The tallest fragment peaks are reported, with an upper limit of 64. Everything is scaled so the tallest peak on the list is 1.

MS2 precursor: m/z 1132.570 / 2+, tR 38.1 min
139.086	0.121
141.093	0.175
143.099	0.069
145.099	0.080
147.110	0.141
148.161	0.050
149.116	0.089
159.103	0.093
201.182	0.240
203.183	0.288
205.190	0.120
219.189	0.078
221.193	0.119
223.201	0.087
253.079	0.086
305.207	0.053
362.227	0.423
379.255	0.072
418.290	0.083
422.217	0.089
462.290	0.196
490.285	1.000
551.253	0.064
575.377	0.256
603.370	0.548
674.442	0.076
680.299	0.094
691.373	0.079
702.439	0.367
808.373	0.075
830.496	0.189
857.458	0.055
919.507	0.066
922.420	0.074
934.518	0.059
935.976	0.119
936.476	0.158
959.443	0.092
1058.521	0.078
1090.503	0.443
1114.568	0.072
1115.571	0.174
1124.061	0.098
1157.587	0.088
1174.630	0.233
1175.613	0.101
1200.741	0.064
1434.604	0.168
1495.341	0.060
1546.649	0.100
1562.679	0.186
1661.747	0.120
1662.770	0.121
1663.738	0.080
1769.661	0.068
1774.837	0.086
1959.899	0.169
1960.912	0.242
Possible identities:
1. [iTRAQ8plex]-GQIVQSQEPANREEIMM	99%
PTMs: an iTRAQ 8-plex tag on the N-terminus
Chemical formula: C87[13C]7H158N27[15N]O32S2
Theoretical neutral mass: 2263.1244 Da
Taxon: Penaeus vannamei
Specificity: one end was not made by the enzyme
Fragment assignments:
139.086	0.121 unassigned
141.093	0.175 unassigned
143.099	0.069 unassigned
145.099	0.080 unassigned
147.110	0.141 unassigned
148.161	0.050 unassigned
149.116	0.089 unassigned
159.103	0.093 unassigned
201.182	0.240 unassigned
203.183	0.288 unassigned
205.190	0.120 unassigned
219.189	0.078 unassigned
221.193	0.119 unassigned
223.201	0.087 unassigned
253.079	0.086 unassigned
305.207	0.053 tag ion
362.227	0.423 b1
379.255	0.072 unassigned
418.290	0.083 unassigned
422.217	0.089 unassigned
462.290	0.196 a2
490.285	1.000 b2
551.253	0.064 unassigned
575.377	0.256 a3
603.370	0.548 b3
674.442	0.076 a4
680.299	0.094 unassigned
691.373	0.079 unassigned
702.439	0.367 b4
808.373	0.075 y6
830.496	0.189 b5
857.458	0.055 unassigned
919.507	0.066 unassigned
922.420	0.074 y7
934.518	0.059 unassigned
935.976	0.119 b14 2+
936.476	0.158 b14 2+ isotope
959.443	0.092 unassigned
1058.521	0.078 unassigned
1090.503	0.443 y9
1114.568	0.072 unassigned
1115.571	0.174 unassigned
1124.061	0.098 parent-NH3 2+
1157.587	0.088 b8-NH3
1174.630	0.233 b8
1175.613	0.101 unassigned
1200.741	0.064 unassigned
1434.604	0.168 y12
1495.341	0.060 unassigned
1546.649	0.100 unassigned
1562.679	0.186 y13
1661.747	0.120 y14
1662.770	0.121 unassigned
1663.738	0.080 unassigned
1769.661	0.068 unassigned
1774.837	0.086 y15
1959.899	0.169 unassigned
1960.912	0.242 unassigned

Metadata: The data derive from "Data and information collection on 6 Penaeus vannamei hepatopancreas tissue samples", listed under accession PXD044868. This one is from Penaeus vannamei. Conditions of this sample: material: hepatopancreas; treatment: white spot syndrome virus infection; time: 12 h post infection. Enzymatic digestion was performed using trypsin. The instrument used was Q Exactive HF.